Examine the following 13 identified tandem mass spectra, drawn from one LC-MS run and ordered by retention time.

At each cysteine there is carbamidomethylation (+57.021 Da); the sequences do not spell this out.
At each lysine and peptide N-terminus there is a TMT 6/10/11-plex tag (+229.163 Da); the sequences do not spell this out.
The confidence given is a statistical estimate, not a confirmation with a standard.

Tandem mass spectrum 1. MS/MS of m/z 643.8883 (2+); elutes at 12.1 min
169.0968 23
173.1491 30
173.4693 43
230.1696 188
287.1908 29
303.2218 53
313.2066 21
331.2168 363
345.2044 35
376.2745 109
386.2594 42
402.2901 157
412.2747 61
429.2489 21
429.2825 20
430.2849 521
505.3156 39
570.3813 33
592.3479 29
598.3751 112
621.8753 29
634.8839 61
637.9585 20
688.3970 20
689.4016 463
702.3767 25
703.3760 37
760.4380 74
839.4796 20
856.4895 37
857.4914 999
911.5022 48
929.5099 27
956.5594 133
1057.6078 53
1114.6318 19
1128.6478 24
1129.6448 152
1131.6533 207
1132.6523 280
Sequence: TVPAPSEK
Estimated confidence: near certain, 99%
Bond coverage: 7 of 7; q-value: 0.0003; Order not shown by the fragments: none
Annotated peaks: 169.0968 (int. PA), 230.1696 (tag ion), 303.2218 (a1), 331.2168 (b1), 345.2044 (y4(2+)), 376.2745 (y1), 402.2901 (a2), 412.2747 (b2-18), 429.2489 (y6(2+)), 430.2849 (b2), 505.3156 (y2), 570.3813 (a4), 592.3479 (y3), 598.3751 (b4), 634.8839 (precursor-18(2+)), 689.4016 (y4), 760.4380 (y5), 839.4796 (y6-18), 857.4914 (y6), 911.5022 (b7), 956.5594 (y7)

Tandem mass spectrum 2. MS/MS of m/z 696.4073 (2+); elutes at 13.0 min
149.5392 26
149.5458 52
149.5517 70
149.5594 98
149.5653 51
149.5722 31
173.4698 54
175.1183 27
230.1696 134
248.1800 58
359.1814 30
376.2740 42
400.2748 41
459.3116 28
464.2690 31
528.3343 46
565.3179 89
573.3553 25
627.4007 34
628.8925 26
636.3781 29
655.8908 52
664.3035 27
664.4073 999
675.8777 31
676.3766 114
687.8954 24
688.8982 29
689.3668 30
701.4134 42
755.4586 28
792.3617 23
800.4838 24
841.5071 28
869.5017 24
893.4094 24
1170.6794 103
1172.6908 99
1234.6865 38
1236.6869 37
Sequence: GLQVQNM[Oxidation]K
Estimated confidence: very likely, 90%
Bond coverage: 6 of 7; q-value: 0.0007; Order not shown by the fragments: G1-L2
Annotated peaks: 230.1696 (tag ion), 376.2740 (y1), 400.2748 (b2), 459.3116 (y2-64), 528.3343 (b3), 573.3553 (y3-64), 627.4007 (b4), 664.4073 (precursor-64(2+)), 687.8954 (precursor-17(2+)), 701.4134 (y4-64), 755.4586 (b5), 800.4838 (y5-64), 841.5071 (a6), 869.5017 (b6)

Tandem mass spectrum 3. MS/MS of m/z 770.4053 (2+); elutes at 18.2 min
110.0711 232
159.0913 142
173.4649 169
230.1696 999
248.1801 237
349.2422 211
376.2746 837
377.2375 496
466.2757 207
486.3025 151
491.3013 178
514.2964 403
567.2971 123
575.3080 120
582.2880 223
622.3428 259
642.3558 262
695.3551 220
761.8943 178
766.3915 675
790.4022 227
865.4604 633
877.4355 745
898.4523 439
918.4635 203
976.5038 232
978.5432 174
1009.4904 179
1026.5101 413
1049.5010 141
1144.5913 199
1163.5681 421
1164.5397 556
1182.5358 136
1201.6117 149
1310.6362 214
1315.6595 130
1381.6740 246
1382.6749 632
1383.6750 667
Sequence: FHQEFMDK
Estimated confidence: near certain, 99%
Bond coverage: 6 of 7; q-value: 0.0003; Order not shown by the fragments: E4-F5
Annotated peaks: 110.0711 (H immonium), 230.1696 (tag ion), 349.2422 (a1), 376.2746 (y1), 377.2375 (b1), 486.3025 (a2), 491.3013 (y2), 514.2964 (b2), 582.2880 (y7(2+)), 622.3428 (y3), 642.3558 (b3), 761.8943 (precursor-17(2+)), 898.4523 (y5), 918.4635 (b5), 1009.4904 (y6-17), 1026.5101 (y6), 1049.5010 (b6), 1163.5681 (y7), 1164.5397 (b7)

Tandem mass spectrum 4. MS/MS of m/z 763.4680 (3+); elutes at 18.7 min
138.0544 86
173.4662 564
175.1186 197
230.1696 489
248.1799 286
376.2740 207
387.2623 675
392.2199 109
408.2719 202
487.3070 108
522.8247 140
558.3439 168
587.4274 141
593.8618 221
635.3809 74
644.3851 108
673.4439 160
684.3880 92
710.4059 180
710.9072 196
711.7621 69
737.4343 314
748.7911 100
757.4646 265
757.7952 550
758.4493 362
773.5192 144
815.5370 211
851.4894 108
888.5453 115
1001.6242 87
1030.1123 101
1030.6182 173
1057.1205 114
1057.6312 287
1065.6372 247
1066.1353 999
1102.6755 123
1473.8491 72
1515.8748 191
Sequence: KLDASAAATLDIQKR
Estimated confidence: near certain, 99%
Bond coverage: 10 of 14; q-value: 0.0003; Order not shown by the fragments: L2-D3, A4-S5, I12-K14
Annotated peaks: 175.1186 (y1), 230.1696 (tag ion), 387.2623 (y4(2+)), 408.2719 (b3(2+)), 487.3070 (b5(2+)), 522.8247 (b6(2+)), 558.3439 (b7(2+)), 587.4274 (b1), 593.8618 (b8(2+)), 635.3809 (b9-18(2+)), 644.3851 (b9(2+)), 737.4343 (y12(2+)), 757.4646 (precursor-18(3+)), 757.7952 (precursor-17(3+)), 773.5192 (y4), 815.5370 (b3), 851.4894 (y14(2+)), 888.5453 (y5), 1001.6242 (y6), 1057.6312 (b14(2+)), 1102.6755 (y7), 1473.8491 (y12), 1515.8748 (b11)

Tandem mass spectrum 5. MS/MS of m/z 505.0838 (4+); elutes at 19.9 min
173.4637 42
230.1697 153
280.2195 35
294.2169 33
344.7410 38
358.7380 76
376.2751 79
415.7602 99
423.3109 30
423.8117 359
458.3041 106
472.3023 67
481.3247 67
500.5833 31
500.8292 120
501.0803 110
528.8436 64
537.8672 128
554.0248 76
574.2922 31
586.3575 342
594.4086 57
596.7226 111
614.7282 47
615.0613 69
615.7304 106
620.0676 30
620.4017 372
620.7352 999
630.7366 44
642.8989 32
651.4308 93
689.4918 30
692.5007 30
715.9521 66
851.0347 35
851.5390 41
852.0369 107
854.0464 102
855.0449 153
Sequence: KENILDLKK
Estimated confidence: near certain, 99%
Bond coverage: 8 of 8; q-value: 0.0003; Order not shown by the fragments: none
Annotated peaks: 230.1697 (tag ion), 294.2169 (b1(2+)), 358.7380 (b2(2+)), 376.2751 (y1), 415.7602 (b3(2+)), 423.8117 (y3(2+)), 472.3023 (b4(2+)), 481.3247 (y4(2+)), 500.5833 (precursor-18(4+)), 500.8292 (precursor-17(4+)), 501.0803 (precursor-17(4+) 13C), 528.8436 (b5(2+)), 537.8672 (y5(2+)), 586.3575 (b6(2+)), 594.4086 (y6(2+)), 642.8989 (b7(2+)), 651.4308 (y7(2+)), 715.9521 (y8(2+))

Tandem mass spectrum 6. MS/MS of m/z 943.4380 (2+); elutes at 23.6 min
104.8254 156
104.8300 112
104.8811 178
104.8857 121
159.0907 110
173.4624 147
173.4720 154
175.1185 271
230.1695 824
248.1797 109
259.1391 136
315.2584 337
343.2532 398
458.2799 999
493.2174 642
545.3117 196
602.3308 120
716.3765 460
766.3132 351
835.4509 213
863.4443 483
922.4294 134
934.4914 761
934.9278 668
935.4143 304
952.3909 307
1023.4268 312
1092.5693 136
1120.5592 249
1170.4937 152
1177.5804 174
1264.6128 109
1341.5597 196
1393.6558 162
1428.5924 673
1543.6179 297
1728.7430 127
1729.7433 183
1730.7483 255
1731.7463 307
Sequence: LDSGNFAWGSEGCTR
Estimated confidence: near certain, 99%
Bond coverage: 12 of 14; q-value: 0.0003; Order not shown by the fragments: G12-T14
Annotated peaks: 159.0907 (W immonium), 175.1185 (y1), 230.1695 (tag ion), 259.1391 (y2-17), 315.2584 (a1), 343.2532 (b1), 458.2799 (b2), 493.2174 (y4), 545.3117 (b3), 602.3308 (b4), 716.3765 (b5), 766.3132 (y7), 835.4509 (a6), 863.4443 (b6), 934.9278 (precursor-17(2+)), 952.3909 (y8), 1023.4268 (y9), 1092.5693 (a8), 1120.5592 (b8), 1170.4937 (y10), 1177.5804 (b9), 1264.6128 (b10), 1341.5597 (y12), 1393.6558 (b11), 1428.5924 (y13), 1543.6179 (y14)

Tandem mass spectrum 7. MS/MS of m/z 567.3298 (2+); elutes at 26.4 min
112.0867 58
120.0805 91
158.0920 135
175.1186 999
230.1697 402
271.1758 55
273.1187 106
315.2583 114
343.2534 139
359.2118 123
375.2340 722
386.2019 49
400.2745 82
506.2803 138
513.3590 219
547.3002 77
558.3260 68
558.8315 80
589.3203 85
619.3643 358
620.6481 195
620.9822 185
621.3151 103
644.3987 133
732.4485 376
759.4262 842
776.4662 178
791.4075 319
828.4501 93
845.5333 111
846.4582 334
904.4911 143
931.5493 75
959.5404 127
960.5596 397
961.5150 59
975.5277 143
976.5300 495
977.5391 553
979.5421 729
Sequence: LGLMDSLR
Estimated confidence: near certain, 99%
Bond coverage: 7 of 7; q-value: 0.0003; Order not shown by the fragments: none
Annotated peaks: 112.0867 (R-17 immonium), 158.0920 (y1-17), 175.1186 (y1), 230.1697 (tag ion), 271.1758 (y2-17), 315.2583 (a1), 343.2534 (b1), 375.2340 (y3), 400.2745 (b2), 513.3590 (b3), 558.3260 (precursor-18(2+)), 558.8315 (precursor-18(2+) 13C), 644.3987 (b4), 759.4262 (b5), 791.4075 (y7), 828.4501 (b6-18), 846.4582 (b6), 931.5493 (a7), 959.5404 (b7)

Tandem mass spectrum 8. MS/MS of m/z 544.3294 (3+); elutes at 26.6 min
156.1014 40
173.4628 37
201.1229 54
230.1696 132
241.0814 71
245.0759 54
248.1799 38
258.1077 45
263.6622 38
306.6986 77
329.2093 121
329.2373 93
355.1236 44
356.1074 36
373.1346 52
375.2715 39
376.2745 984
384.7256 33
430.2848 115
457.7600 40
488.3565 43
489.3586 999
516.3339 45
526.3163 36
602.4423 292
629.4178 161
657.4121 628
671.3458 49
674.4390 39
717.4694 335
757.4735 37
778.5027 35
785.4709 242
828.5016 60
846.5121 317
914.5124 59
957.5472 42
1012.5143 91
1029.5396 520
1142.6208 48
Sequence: VTNLQEDLLK
Estimated confidence: near certain, 99%
Bond coverage: 8 of 9; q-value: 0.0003; Order not shown by the fragments: N3-L4
Annotated peaks: 230.1696 (tag ion), 245.0759 (int. ED), 258.1077 (int. QE), 329.2373 (b1), 355.1236 (int. QED-18), 373.1346 (int. QED), 376.2745 (y1), 430.2848 (b2), 489.3586 (y2), 516.3339 (a3), 526.3163 (b3-18), 602.4423 (y3), 629.4178 (a4), 657.4121 (b4), 717.4694 (y4), 757.4735 (a5), 785.4709 (b5), 828.5016 (y5-18), 846.5121 (y5), 914.5124 (b6), 957.5472 (y6-17), 1012.5143 (b7-17), 1029.5396 (b7), 1142.6208 (b8)

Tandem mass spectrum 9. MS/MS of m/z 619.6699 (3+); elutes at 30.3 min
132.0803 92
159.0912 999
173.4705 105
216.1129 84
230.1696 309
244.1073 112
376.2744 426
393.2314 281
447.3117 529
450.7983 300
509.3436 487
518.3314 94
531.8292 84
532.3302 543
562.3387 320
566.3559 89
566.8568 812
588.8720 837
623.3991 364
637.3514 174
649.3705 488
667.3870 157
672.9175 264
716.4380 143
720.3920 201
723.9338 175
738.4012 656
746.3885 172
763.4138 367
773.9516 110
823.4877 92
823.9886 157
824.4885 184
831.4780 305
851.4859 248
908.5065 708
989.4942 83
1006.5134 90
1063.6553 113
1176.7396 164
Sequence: YPFTIGWNSDAK
Estimated confidence: near certain, 99%
Bond coverage: 10 of 11; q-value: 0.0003; Order not shown by the fragments: P2-F3
Annotated peaks: 159.0912 (W immonium), 216.1129 (int. GW-28), 230.1696 (tag ion), 244.1073 (int. GW), 376.2744 (y1), 393.2314 (b1), 447.3117 (y2), 562.3387 (y3), 637.3514 (b3), 649.3705 (y4), 720.3920 (b4-18), 738.4012 (b4), 746.3885 (y5-17), 763.4138 (y5), 823.4877 (a5), 851.4859 (b5), 908.5065 (b6), 989.4942 (y7-17), 1006.5134 (y7)

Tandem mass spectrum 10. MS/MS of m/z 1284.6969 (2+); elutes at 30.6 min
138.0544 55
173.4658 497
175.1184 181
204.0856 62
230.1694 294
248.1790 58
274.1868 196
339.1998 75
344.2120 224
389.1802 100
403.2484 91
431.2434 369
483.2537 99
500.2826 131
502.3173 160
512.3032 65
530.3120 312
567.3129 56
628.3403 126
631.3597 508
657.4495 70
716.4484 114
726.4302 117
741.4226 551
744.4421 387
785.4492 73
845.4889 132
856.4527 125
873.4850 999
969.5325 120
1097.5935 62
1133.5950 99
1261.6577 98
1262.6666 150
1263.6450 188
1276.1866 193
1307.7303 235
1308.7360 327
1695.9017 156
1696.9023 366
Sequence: NSVTLEPYQPLQLDIGAPEVR
Estimated confidence: near certain, 99%
Bond coverage: 16 of 20; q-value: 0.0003; Order not shown by the fragments: P7-Y8, P10-L11, G16-A17, P18-E19
Annotated peaks: 175.1184 (y1), 230.1694 (tag ion), 274.1868 (y2), 339.1998 (int. QPL), 344.2120 (b1), 389.1802 (int. PYQ), 403.2484 (a2), 431.2434 (b2), 483.2537 (y4-17), 500.2826 (y4), 502.3173 (a3), 512.3032 (b3-18), 530.3120 (b3), 567.3129 (int. PLQLD), 628.3403 (y6), 631.3597 (b4), 716.4484 (a5), 726.4302 (b5-18), 741.4226 (y7), 744.4421 (b5), 845.4889 (a6), 856.4527 (y8), 873.4850 (b6), 969.5325 (y9), 1097.5935 (y10), 1133.5950 (b8), 1261.6577 (b9), 1262.6666 (b9 13C), 1276.1866 (precursor-17(2+)), 1307.7303 (y12), 1308.7360 (y12 13C), 1695.9017 (y15)

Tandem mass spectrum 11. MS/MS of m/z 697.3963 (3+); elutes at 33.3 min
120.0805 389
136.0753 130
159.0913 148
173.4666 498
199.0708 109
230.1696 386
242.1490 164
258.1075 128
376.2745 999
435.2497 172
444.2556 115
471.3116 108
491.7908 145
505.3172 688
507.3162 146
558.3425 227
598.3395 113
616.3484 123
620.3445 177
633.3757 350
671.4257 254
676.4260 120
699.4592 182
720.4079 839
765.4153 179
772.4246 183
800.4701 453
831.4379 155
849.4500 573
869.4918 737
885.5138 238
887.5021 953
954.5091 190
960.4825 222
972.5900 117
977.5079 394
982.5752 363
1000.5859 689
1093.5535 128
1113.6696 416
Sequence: IQSLESLLQESQEK
Estimated confidence: near certain, 99%
Bond coverage: 12 of 13; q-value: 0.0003; Order not shown by the fragments: I1-Q2
Annotated peaks: 230.1696 (tag ion), 242.1490 (int. LQ), 258.1075 (int. QE), 376.2745 (y1), 471.3116 (b2), 505.3172 (y2), 558.3425 (b3), 616.3484 (y3-17), 633.3757 (y3), 671.4257 (b4), 720.4079 (y4), 800.4701 (b5), 831.4379 (y5-18), 849.4500 (y5), 869.4918 (b6-18), 887.5021 (b6), 960.4825 (y6-17), 972.5900 (a7), 977.5079 (y6), 982.5752 (b7-18), 1000.5859 (b7), 1113.6696 (b8)

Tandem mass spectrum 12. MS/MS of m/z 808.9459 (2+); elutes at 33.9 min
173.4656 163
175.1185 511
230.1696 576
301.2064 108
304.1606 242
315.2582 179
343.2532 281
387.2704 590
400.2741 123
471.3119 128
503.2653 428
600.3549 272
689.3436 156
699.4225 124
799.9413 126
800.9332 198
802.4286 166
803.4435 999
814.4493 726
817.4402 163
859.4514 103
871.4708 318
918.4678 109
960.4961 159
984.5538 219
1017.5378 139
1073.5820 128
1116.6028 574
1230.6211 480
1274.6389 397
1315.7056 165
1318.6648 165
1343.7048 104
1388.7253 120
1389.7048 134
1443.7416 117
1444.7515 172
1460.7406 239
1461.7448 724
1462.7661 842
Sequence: LGAEVDGIMDLVR
Estimated confidence: near certain, 99%
Bond coverage: 11 of 12; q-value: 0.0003; Order not shown by the fragments: M9-D10
Annotated peaks: 175.1185 (y1), 230.1696 (tag ion), 315.2582 (a1), 343.2532 (b1), 387.2704 (y3), 400.2741 (b2), 471.3119 (b3), 600.3549 (b4), 699.4225 (b5), 799.9413 (precursor-18(2+)), 803.4435 (y7), 814.4493 (b6), 871.4708 (b7), 918.4678 (y8), 984.5538 (b8), 1017.5378 (y9), 1230.6211 (b10), 1274.6389 (y12), 1343.7048 (b11)
Looks chimeric with: ASDWLGTLLEER, 2+, precursor 809.94. Ions: 304.1606 (y2), 503.2653 (b3), 689.3436 (b4), 802.4286 (b5), 817.4402 (y7), 859.4514 (b6), 960.4961 (b7), 1073.5820 (b8), 1116.6028 (y9), 1315.7056 (b10), 1318.6648 (y11), 1444.7515 (b11)

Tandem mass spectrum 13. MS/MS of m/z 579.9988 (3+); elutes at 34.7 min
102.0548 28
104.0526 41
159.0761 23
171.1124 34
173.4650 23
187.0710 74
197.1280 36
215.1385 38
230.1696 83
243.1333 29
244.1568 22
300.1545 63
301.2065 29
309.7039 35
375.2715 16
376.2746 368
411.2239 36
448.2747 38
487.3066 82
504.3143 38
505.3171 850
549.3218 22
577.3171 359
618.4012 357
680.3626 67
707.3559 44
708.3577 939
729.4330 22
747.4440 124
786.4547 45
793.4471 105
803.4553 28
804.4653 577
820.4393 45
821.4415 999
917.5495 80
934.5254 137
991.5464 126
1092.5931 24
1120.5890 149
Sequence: AFEMLIGEIEK
Estimated confidence: near certain, 99%
Bond coverage: 10 of 10; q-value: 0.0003; Order not shown by the fragments: none
Annotated peaks: 102.0548 (E immonium), 104.0526 (M immonium), 159.0761 (int. GE-28), 171.1124 (int. IG), 187.0710 (int. GE), 215.1385 (int. EI-28), 230.1696 (tag ion), 243.1333 (int. EI), 244.1568 (y2-18(2+)), 300.1545 (int. IGE), 301.2065 (b1), 309.7039 (y3(2+)), 376.2746 (y1), 448.2747 (b2), 487.3066 (y2-18), 505.3171 (y2), 549.3218 (a3), 577.3171 (b3), 618.4012 (y3), 680.3626 (a4), 708.3577 (b4), 729.4330 (y4-18), 747.4440 (y4), 786.4547 (y5-18), 793.4471 (a5), 804.4653 (y5), 821.4415 (b5), 917.5495 (y6), 934.5254 (b6), 991.5464 (b7), 1092.5931 (a8), 1120.5890 (b8)

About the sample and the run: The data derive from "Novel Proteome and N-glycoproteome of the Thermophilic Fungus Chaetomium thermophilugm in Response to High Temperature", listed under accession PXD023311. The origin of the sample is Thermochaetoides thermophila. Digestion of the proteins employed trypsin. Acquisition: HCD on Q Exactive Plus.